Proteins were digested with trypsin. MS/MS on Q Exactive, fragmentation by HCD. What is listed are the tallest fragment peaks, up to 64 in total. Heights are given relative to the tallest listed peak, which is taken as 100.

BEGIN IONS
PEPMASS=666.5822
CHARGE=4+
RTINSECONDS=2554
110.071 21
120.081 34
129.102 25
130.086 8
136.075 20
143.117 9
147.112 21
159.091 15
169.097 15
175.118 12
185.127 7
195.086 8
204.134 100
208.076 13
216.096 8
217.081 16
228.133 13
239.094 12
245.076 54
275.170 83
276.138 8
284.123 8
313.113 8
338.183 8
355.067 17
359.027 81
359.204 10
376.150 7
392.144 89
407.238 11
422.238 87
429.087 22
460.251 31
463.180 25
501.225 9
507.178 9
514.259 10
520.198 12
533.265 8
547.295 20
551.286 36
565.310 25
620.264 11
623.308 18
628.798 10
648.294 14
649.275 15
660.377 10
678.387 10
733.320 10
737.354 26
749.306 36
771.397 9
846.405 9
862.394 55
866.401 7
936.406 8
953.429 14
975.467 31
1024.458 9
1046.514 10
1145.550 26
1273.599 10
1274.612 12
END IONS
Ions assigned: 110.07 immonium H, 136.08 immonium Y, 175.12 y1+, 195.09 b2+, 338.18 y2+, 407.24 b4+, 514.26 y13+++, 547.30 b6-H2O+, 565.31 b6+, 628.80 y10-NH3++, 660.38 b7-H2O+, 678.39 b7+, 733.32 y5+, 846.41 y6+, 1145.55 y9+, 1273.60 y10+, 1274.61 b13-NH3+
Best candidate: HGVLASINTDDPAVQGIEIEHEYR
Probability correct: 99%
Modifications: none
Chemical formula: C115H179N33O40
Calculated mass: 2662.2987 Da
Precursor mass error: +0.4 ppm
Bonds covered: 11 of 23
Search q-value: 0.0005
Neutral mass: 2662.300 Da
Order not fixed by the main ion series: H1-G2, V3-L4, A5-S6, N8-D11, P12-V14, G16-E18, E20-E22